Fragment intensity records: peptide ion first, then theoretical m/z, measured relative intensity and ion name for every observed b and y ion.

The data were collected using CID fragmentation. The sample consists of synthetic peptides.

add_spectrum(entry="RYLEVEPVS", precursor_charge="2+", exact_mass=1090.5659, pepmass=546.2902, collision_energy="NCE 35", moz=[986.531,887.462,790.409,772.409,661.367,659.325,562.298,530.282,493.769,444.235,433.256,431.214,395.708,302.171,205.118], rel_int=[7.0,1.0,78.0,2.0,25.0,1.0,3.0,4.0,100.0,45.0,3.0,15.0,2.0,35.0,2.0], assignment=["b8+","b7+","b6+","y7+","b5+","y6+","b4+","y5+","b8++","b7++","b3+","y4+","b6++","y3+","y2+"])

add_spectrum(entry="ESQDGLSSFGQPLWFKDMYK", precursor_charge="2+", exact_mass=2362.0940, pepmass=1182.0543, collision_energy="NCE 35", moz=[1922.892,1903.941,1807.865,1733.836,1679.770,1646.804,1559.771,1532.702,1412.703,1355.682,1346.622,1227.623,1136.485,1130.570,1117.533,1109.001,1074.017,1027.470,1017.486,1009.988,1008.427,961.950,952.474,951.405,923.963,867.421,831.407,823.905,804.337,717.305,684.339,630.273,556.244,517.189,441.217], rel_int=[5.0,2.0,2.0,11.0,3.0,8.0,10.0,3.0,21.0,3.0,3.0,64.0,10.0,4.0,14.0,6.0,6.0,2.0,22.0,6.0,1.0,1.0,100.0,3.0,3.0,8.0,24.0,3.0,2.0,2.0,8.0,2.0,7.0,1.0,5.0], assignment=["b17+","y16+","b16+","y14+","b15+","y13+","y12+","b14+","y11+","y10+","b13+","y9+","b11+","y8+","y19++","b19++","y18++","b18++","y7+","y17++","b10+","b17++","y16++","b9+","y15++","y14++","y6+","y13++","b8+","b7+","y5+","b6+","y4+","b5+","y3+"])

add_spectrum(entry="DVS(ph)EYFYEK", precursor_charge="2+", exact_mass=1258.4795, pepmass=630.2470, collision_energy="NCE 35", moz=[1113.381,1045.391,984.339,878.393,821.275,749.350,674.207,586.287,572.734,523.199,511.144,439.700,439.219,382.101,375.179,293.647,276.155,215.103], rel_int=[5.0,91.0,3.0,12.0,11.0,36.0,11.0,100.0,46.0,11.0,12.0,6.0,33.0,8.0,3.0,2.0,8.0,25.0], assignment=["b8+","y7+","b7+","y6+","b6+","y5+","b5+","y4+","y8++","y7++","b4+","y6++","y3+","b3+","y5++","y4++","y2+","b2+"])

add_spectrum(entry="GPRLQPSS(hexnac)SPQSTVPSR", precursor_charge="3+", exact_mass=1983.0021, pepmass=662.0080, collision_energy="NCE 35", moz=[1425.697,1113.553,1026.521,963.998,958.495,905.453,871.463,861.936,813.410,780.879,774.410,736.410,716.849,713.352,668.323,649.378,646.352,624.807,605.807,559.320,557.280,552.325,513.764,479.751,458.272,436.235,424.267,387.709,368.709,359.204,325.193,311.183,276.666,262.151,229.640], rel_int=[2.0,14.0,3.0,3.0,3.0,3.0,35.0,2.0,20.0,2.0,7.0,10.0,42.0,14.0,1.0,3.0,26.0,6.0,1.0,15.0,2.0,34.0,4.0,10.0,24.0,100.0,3.0,2.0,3.0,81.0,2.0,2.0,2.0,2.0,1.0], assignment=["b12+","b9+","b8+","y16++","y9+","b16++","y8+","b15++","b14++","y13++","y7+","b7+","y12++","b12++","y11++","b6+","y6+","y10++","b10++","y5+","b9++","b5+","b8++","y9++","y4+","y8++","b4+","y7++","b7++","y3+","b6++","b3+","b5++","y2+","y4++"])

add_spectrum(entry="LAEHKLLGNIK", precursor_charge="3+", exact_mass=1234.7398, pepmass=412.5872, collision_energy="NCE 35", moz=[785.524,692.409,657.429,579.325,561.835,545.324,544.345,526.317,488.782,461.795,451.230,431.261,403.250,393.266,374.240,346.708,329.218,314.171,290.166,185.128,147.113], rel_int=[4.7,4.7,14.0,16.3,100.0,16.3,34.9,62.8,23.3,37.2,9.3,23.3,20.9,37.2,7.0,14.0,4.7,4.7,4.7,14.0,4.7], assignment=["y7+","b6+","y6+","b5+","y10++","b10++","y5+","y9++","b9++","y8++","b4+","y4+","b7++","y7++","y3+","b6++","y6++","b3+","b5++","b2+","y1+"])

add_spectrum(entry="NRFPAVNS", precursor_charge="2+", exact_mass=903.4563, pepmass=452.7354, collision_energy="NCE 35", moz=[799.421,685.378,634.320,586.310,487.251,418.220,400.214,395.714,390.198,343.193,319.161,271.151,220.093], rel_int=[4.6,63.1,7.7,15.4,10.8,15.4,100.0,6.2,1.5,13.8,6.2,6.2,26.1], assignment=["b7+","b6+","y6+","b5+","y5+","b3+","b7++","y7++","y4+","b6++","y3+","b2+","y2+"])

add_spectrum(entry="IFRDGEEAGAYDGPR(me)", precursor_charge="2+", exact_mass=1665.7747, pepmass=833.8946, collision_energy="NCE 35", moz=[1478.655,1381.602,1324.580,1250.528,1209.553,1135.501,1046.490,949.437,918.432,847.394,820.395,777.353,749.358,718.352,703.818,692.336,621.299,532.288,458.236,417.261,343.209], rel_int=[1.0,3.0,100.0,4.0,3.0,11.0,3.0,7.0,3.0,7.0,8.0,2.0,4.0,8.0,2.0,1.0,1.0,10.0,1.0,2.0,54.0], assignment=["b14+","b13+","b12+","y12+","b11+","y11+","b10+","y9+","b8+","b7+","y8+","y14++","y7+","b6+","y13++","y6+","y5+","b4+","y4+","b3+","y3+"])

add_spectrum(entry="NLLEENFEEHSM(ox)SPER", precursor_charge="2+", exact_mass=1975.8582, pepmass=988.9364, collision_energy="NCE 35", moz=[1802.754,1749.738,1636.654,1576.658,1507.612,1489.626,1378.569,1342.591,1264.526,1255.559,1118.500,1117.458,931.915,901.881,875.373,860.415,859.373,818.831,788.833,754.310,745.317,722.314,713.346,689.788,635.282,632.767,599.304,488.246,470.261,401.214,341.218], rel_int=[11.1,8.1,30.3,19.2,34.4,28.3,60.6,20.2,44.4,60.6,47.5,63.6,22.2,1.0,97.0,62.6,100.0,40.4,2.0,26.3,17.2,97.0,13.1,17.2,20.2,6.1,12.1,41.4,12.1,29.3,18.2], assignment=["b15+","y14+","y13+","b13+","y12+","b12+","y11+","b11+","y10+","b10+","b9+","y9+","y15++","b15++","y14++","b7+","y7+","y13++","b13++","y12++","b12++","y6+","b6+","y11++","y5+","y10++","b5+","y4+","b4+","y3+","b3+"])

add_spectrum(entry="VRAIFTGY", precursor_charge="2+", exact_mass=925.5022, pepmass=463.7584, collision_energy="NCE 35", moz=[745.436,688.414,671.340,600.303,587.366,487.219,440.298,373.221,340.150,294.187,256.177,239.103,182.081], rel_int=[91.4,25.7,2.9,20.0,22.9,22.9,37.1,17.1,14.3,11.4,5.7,20.0,100.0], assignment=["b7+","b6+","y6+","y5+","b5+","y4+","b4+","b7++","y3+","b5++","b2+","y2+","y1+"])

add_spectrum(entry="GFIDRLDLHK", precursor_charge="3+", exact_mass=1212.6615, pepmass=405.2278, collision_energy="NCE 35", moz=[534.285,505.293,448.751,397.256,391.238,205.097], rel_int=[1.0,100.0,17.0,2.0,3.0,8.0], assignment=["b9++","y8++","y7++","y3+","y6++","b2+"])

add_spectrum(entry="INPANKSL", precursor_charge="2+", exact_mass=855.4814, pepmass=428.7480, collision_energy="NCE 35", moz=[743.405,725.394,629.362,532.309,461.272,372.206,363.201,315.184,228.134], rel_int=[2.0,2.0,100.0,2.0,1.0,7.0,5.0,21.0,45.0], assignment=["y7+","b7+","y6+","y5+","y4+","y7++","b7++","y6++","b2+"])